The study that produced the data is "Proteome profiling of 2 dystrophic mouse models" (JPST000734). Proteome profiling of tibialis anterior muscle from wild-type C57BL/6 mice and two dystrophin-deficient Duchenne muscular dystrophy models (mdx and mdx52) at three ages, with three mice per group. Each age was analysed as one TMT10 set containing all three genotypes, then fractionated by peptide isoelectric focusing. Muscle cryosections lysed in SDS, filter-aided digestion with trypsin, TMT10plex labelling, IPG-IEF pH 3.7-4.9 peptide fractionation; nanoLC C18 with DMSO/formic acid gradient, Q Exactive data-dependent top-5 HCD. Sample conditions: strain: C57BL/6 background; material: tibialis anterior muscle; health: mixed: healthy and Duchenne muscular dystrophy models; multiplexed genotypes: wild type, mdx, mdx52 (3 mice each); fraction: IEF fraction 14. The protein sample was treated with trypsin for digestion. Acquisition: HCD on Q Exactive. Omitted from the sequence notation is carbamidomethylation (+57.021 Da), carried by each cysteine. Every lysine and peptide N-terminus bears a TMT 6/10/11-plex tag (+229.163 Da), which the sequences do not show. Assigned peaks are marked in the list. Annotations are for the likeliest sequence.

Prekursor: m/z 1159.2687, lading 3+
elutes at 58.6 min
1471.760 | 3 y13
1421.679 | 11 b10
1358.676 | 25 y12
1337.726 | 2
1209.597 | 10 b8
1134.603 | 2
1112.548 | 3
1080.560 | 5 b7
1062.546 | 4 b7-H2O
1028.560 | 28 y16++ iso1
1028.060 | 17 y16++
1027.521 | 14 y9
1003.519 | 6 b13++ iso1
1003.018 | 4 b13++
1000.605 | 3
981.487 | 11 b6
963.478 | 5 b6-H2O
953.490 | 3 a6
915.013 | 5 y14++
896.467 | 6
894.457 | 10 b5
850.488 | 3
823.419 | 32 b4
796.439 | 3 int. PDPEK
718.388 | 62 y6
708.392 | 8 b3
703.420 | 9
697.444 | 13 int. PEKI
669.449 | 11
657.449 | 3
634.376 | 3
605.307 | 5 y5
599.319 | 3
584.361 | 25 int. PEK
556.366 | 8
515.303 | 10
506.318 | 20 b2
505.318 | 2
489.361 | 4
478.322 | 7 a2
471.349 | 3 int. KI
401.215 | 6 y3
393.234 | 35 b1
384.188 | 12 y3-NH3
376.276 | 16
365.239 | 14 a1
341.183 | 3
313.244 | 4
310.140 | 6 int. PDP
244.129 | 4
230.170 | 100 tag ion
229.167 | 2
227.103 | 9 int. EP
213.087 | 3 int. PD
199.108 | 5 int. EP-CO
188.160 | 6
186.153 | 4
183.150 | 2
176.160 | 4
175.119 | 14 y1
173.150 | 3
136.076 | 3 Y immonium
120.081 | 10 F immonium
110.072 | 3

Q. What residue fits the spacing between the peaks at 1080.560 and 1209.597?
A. Gap of 129.037 observed, consistent with residue mass 129.043 for glutamate (E).

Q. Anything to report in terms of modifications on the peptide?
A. Yes. Modification list: oxidation on W3.

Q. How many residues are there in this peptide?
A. 26 residues in total.

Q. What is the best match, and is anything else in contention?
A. YLW[Oxidation]DASVEPDPEKIPSFPPDLGFPER
Reliability: probable

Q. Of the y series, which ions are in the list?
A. y1, y3, y5, y6, y9, y12, y13, y14 and y16.

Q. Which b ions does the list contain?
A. b1, b2, b3, b4, b5, b6, b7, b8, b10 and b13.

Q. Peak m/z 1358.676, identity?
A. Assignment for m/z 1358.676: y12, i.e. the last 12 residues (PSFPPDLGFPER), charge 1+.

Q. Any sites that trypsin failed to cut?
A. 1 altogether: after K13.